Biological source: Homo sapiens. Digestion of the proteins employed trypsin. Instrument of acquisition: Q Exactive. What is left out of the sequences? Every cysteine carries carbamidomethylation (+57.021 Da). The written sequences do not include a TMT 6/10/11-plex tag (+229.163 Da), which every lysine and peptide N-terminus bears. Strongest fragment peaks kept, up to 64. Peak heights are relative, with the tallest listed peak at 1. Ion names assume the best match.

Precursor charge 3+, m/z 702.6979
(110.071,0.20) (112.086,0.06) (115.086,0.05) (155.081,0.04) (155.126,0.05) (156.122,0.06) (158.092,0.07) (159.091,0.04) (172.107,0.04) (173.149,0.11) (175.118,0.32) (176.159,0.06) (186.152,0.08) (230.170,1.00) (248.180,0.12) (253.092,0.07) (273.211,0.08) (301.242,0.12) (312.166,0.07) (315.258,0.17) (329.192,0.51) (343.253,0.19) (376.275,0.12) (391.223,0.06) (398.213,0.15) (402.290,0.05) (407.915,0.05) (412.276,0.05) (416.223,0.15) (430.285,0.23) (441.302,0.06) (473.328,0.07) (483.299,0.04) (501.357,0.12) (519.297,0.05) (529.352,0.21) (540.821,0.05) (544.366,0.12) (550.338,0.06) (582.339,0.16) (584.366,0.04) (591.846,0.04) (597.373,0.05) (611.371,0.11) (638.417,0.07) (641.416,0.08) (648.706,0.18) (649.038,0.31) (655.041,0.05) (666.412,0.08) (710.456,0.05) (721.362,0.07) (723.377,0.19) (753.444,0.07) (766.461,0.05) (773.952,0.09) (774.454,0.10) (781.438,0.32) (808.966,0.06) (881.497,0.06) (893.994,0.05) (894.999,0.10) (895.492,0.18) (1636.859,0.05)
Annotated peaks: y1 = 175.118; y3 = 329.192; b1 = 343.253; b2 = 430.285; b3 = 529.352; b4 = 666.412; b5 = 781.438; b5²⁺ = 391.223; y1-NH3 = 158.092; y3-NH3 = 312.166; y4-H3PO4 = 398.213; y7-H3PO4 = 723.377; y8-H3PO4²⁺ = 540.821; b2-H2O = 412.276; a1 = 315.258; a2 = 402.290; a3 = 501.357; a4 = 638.417; a5 = 753.444; immonium H = 110.071; immonium R-NH3 = 112.086; intact tag = 230.170
Candidate: LSVHDM(+15.99)KPLDS(+79.97)PGR
Match probability: 0.99
Close rivals: n/a
Modifications: oxidation on M6 and phosphorylation on S11; Formula: C82[13C]8H151N22[15N]2O29PS; Precursor mass error: -1.3 ppm; Intensity explained: 55%; Backbone bonds with an ion: 7 of 13; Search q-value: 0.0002; Source protein: Thyroid receptor-interacting protein 11 (TRIP11, Q15643); Position in protein: 1881-1894; Taxon: Homo sapiens